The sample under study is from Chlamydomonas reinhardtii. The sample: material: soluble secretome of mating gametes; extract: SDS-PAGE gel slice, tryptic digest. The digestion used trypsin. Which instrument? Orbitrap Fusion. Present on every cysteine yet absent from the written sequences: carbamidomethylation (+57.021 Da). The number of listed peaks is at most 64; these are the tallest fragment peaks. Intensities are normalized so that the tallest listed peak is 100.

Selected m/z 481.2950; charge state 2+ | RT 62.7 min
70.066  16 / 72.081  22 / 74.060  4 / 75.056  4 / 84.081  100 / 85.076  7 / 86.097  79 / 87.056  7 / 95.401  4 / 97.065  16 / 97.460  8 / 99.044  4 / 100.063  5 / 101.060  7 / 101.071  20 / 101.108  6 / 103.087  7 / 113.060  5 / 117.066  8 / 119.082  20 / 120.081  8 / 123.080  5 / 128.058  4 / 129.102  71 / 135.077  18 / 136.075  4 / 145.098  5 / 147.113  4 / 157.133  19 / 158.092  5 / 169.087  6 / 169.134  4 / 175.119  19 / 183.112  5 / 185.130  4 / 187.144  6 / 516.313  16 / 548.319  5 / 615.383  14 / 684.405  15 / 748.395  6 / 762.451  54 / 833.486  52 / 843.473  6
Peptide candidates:
  KAFVEVLR [99%]
Elemental formula: C45H76N12O11; Cleavages seen: 5 of 7; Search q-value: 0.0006; Source protein: Phosphomannomutase (CHLRE_14g626900v5, A0A2K3CYC9); Protein positions: 154-161; Organism: Chlamydomonas reinhardtii; Observed mass: 960.575 Da; Order taken from the database: E5-L7
Peaks accounted for:
mz,ion
72.081,imm(V)
84.081,imm(K-NH3)
86.097,imm(L/I)
101.108,a1
120.081,imm(F)
158.092,y1-NH3
175.119,y1
183.112,b2-NH3
516.313,y4
615.383,y5
762.451,y6
833.486,y7